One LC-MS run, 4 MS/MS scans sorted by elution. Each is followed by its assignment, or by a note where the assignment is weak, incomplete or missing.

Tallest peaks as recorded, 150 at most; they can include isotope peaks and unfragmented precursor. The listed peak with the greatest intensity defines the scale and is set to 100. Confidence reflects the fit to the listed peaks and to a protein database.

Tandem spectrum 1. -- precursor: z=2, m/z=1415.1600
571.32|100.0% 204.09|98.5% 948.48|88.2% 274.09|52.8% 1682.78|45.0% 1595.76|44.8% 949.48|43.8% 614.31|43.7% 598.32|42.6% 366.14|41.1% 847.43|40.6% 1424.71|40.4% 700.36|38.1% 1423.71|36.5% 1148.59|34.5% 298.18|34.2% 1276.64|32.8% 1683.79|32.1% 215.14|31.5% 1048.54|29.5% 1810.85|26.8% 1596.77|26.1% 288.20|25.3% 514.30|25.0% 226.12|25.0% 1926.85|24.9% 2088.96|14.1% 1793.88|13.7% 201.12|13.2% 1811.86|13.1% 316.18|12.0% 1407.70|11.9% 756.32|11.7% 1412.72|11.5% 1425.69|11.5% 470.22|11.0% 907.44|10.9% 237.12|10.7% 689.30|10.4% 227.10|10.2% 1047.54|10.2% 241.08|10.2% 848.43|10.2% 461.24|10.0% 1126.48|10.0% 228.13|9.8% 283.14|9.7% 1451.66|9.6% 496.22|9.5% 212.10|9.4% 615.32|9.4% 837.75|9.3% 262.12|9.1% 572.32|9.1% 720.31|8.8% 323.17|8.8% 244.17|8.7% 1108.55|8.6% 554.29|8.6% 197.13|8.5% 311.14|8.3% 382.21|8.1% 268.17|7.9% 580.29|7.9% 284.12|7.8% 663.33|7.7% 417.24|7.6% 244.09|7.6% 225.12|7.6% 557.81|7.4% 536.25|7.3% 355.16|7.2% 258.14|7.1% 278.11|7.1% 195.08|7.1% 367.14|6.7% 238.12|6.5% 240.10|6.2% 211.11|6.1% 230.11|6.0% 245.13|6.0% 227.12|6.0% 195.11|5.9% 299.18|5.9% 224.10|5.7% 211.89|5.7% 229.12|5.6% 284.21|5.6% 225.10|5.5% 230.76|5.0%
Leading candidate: TLTYFNYDQSGDFQTVTFEGPEIR with an M+1 precursor
P(correct): 0.75
Next best: TLTYFN(deam)YDQSGDFQTVTFEGPEIR (prob. 0.10)
The extra dalton could be deamidation or an isotope peak.
Source protein: Collagen alpha-1(XIV) chain (COL14A1, Q05707)
What each peak is, taking the likeliest candidate: {"197.13": "b2-18", "201.12": "int TV", "212.10": "int QT-18", "215.14": "b2", "227.10": "int PE", "230.11": "int QT", "244.09": "int DQ", "262.12": "int FN", "278.11": "int NY", "283.14": "int YF-28", "284.12": "int EGP", "288.20": "y2", "298.18": "b3-18", "299.18": "b3-18 isotope", "311.14": "int YF", "316.18": "b3", "417.24": "y3", "461.24": "b4-18", "514.30": "y4", "554.29": "y5-17", "571.32": "y5", "572.32": "y5 isotope", "700.36": "y6", "847.43": "y7", "848.43": "y7 isotope", "948.48": "y8", "949.48": "y8 isotope", "1047.54": "y9", "1048.54": "y9 isotope", "1148.59": "y10", "1276.64": "y11", "1423.71": "y12", "1424.71": "y12 isotope", "1595.76": "y14", "1596.77": "y14 isotope", "1682.78": "y15", "1683.79": "y15 isotope", "1810.85": "y16", "1811.86": "y16 isotope", "2088.96": "y18"}

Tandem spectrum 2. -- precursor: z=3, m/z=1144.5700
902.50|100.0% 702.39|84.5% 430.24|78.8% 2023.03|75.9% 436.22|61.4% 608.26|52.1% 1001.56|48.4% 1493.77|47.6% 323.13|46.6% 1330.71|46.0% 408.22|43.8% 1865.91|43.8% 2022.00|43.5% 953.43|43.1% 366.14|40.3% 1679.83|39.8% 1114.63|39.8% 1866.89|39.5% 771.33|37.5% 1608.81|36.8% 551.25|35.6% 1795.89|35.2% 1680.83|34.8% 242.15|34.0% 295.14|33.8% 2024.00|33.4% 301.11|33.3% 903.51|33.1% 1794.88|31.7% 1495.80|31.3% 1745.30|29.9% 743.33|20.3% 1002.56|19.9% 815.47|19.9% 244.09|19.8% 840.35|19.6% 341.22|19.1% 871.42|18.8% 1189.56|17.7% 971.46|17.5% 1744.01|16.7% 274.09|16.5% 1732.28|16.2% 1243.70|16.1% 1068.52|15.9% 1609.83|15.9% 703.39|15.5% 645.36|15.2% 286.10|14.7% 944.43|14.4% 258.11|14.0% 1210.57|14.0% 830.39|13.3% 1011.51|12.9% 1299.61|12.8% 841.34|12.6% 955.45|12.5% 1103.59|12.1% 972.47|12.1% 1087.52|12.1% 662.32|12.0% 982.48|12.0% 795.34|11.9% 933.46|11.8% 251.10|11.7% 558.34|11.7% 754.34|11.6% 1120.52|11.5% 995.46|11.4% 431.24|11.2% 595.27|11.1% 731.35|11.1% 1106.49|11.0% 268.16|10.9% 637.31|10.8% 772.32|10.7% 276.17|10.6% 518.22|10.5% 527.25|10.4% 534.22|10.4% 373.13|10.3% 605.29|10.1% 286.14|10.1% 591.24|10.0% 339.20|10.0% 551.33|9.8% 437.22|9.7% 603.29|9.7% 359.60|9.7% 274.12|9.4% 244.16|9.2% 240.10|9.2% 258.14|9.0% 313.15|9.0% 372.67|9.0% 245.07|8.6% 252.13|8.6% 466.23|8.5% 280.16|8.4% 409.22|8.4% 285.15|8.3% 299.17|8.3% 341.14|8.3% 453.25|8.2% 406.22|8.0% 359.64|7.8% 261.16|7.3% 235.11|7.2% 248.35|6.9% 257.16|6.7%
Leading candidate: (ac)-EMQLDGYSIFAIGVADADYSELVSIGSKPSAR
P(correct): 0.90
Cleavages seen: 17 of 31; Source protein: Collagen alpha-1(XIV) chain (COL14A1, Q05707)
What each peak is: {"242.15": "int AIG", "258.11": "int ADA", "258.14": "int SIG", "341.22": "int AIGV", "373.13": "int ADAD", "430.24": "y4", "431.24": "y4 isotope", "558.34": "y5", "645.36": "y6", "702.39": "y7", "703.39": "y7 isotope", "815.47": "y8", "902.50": "y9", "903.51": "y9 isotope", "933.46": "y18(2+)", "1001.56": "y10", "1002.56": "y10 isotope", "1011.51": "y20(2+)", "1103.59": "y22(2+)", "1114.63": "y11", "1243.70": "y12", "1330.71": "y13", "1493.77": "y14", "1608.81": "y15", "1679.83": "y16", "1680.83": "y16 isotope", "1794.88": "y17", "1795.89": "y17 isotope", "1865.91": "y18", "2022.00": "y20"}

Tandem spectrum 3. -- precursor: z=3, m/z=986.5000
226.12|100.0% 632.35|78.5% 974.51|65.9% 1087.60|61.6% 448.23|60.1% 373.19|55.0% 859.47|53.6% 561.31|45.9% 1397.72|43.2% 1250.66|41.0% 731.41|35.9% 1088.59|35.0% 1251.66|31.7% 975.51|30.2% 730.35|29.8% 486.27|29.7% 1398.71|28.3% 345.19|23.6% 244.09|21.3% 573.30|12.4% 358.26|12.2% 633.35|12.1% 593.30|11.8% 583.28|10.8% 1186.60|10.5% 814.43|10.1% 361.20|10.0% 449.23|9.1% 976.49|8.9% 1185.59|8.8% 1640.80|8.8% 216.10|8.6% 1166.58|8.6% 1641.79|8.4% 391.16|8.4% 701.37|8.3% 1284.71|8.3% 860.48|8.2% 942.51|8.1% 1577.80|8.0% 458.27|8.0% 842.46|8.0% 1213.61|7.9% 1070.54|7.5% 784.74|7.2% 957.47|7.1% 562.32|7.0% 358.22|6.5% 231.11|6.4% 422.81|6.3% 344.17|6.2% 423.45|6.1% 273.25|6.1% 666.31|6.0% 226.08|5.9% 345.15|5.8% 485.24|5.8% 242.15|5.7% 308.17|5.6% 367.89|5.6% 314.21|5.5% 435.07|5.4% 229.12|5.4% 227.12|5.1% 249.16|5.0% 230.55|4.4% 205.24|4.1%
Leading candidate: Q(deam)FVPQFISQLQNEFYLDQVALSWR
P(correct): 0.30
Next best: QFVPQFISQLQNEFYLDQVALSWR with an M+1 precursor (prob. 0.25); QFVPQFISQLQ(deam)NEFYLDQVALSWR (prob. 0.10); QFVPQFISQ(deam)LQNEFYLDQVALSWR (prob. 0.10); none of these (prob. 0.25)
What each peak is, taking the likeliest candidate: {"216.10": "int SQ", "226.08": "int NE-18", "226.12": "int PQ", "227.12": "int PQ isotope", "229.12": "int LD", "242.15": "int QL", "244.09": "int NE", "308.17": "y5-17(2+)", "344.17": "y2-17", "361.20": "y2", "373.19": "int PQF", "391.16": "int NEF", "448.23": "y3", "449.23": "y3 isotope", "486.27": "int PQFI", "561.31": "y4", "562.32": "y4 isotope", "573.30": "int PQFIS", "583.28": "b5-18", "632.35": "y5", "633.35": "y5 isotope", "701.37": "int PQFISQ", "730.35": "b6-18", "731.41": "y6", "842.46": "y7-17", "859.47": "y7", "860.48": "y7 isotope", "957.47": "y8-17", "974.51": "y8", "975.51": "y8 isotope", "1087.60": "y9", "1088.59": "y9 isotope", "1250.66": "y10", "1251.66": "y10 isotope", "1397.72": "y11", "1640.80": "y13", "1641.79": "y13 isotope"}

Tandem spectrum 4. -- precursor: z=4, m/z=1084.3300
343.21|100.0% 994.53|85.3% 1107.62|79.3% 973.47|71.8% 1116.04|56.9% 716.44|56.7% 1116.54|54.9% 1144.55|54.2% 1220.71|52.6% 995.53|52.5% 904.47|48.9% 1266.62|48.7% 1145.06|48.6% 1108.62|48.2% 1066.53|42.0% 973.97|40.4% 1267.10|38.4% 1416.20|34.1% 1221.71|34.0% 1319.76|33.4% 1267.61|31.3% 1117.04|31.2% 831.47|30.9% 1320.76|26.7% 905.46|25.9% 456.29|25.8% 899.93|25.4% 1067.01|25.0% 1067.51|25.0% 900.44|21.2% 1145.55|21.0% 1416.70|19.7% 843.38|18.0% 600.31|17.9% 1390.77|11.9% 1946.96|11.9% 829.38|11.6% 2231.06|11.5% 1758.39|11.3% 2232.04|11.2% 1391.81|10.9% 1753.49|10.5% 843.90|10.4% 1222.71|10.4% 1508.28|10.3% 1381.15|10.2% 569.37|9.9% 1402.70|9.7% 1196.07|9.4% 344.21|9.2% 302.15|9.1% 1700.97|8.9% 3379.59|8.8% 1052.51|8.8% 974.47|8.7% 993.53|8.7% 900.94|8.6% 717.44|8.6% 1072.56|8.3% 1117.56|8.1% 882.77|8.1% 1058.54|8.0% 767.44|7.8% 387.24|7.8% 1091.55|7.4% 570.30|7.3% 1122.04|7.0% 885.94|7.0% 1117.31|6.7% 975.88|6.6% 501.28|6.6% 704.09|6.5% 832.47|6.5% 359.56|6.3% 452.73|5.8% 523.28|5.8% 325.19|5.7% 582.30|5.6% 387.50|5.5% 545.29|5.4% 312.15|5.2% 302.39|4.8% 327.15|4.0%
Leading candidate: SFGSAVITHNFSNHWIFWVGPFIGGALAVLIYDFILAPR with an M+1 precursor
P(correct): 0.90
Cleavages seen: 15 of 38; Source protein: Aquaporin-1 (AQP1, P29972)
What each peak is: {"302.15": "int GPF", "343.21": "y3", "344.21": "y3 isotope", "456.29": "y4", "569.37": "y5", "716.44": "y6", "717.44": "y6 isotope", "831.47": "y7", "832.47": "y7 isotope", "843.38": "b15(2+)", "899.93": "b16(2+)", "900.44": "b16(2+) isotope", "900.94": "b16(2+) 2nd isotope", "973.47": "b17(2+)", "973.97": "b17(2+) isotope", "974.47": "b17(2+) 2nd isotope", "994.53": "y8", "995.53": "y8 isotope", "1107.62": "y9", "1108.62": "y9 isotope", "1116.04": "b19(2+)", "1116.54": "b19(2+) isotope", "1117.04": "b19(2+) 2nd isotope", "1144.55": "b20(2+)", "1145.06": "b20(2+) isotope", "1145.55": "b20(2+) 2nd isotope", "1220.71": "y10", "1221.71": "y10 isotope", "1222.71": "y10 2nd isotope", "1266.62": "b22(2+)", "1319.76": "y11", "1320.76": "y11 isotope", "2231.06": "b19"}

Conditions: Sample source (organism): Homo sapiens. Sample conditions: material: lymph node metastasis tissue; clinical group: metastatic melanoma; extract: unfractionated tryptic digest of tissue lysate; method: nano-LC C18, Q Exactive top10 DDA. The peptides result from digestion with trypsin. MS/MS fragmentation: HCD.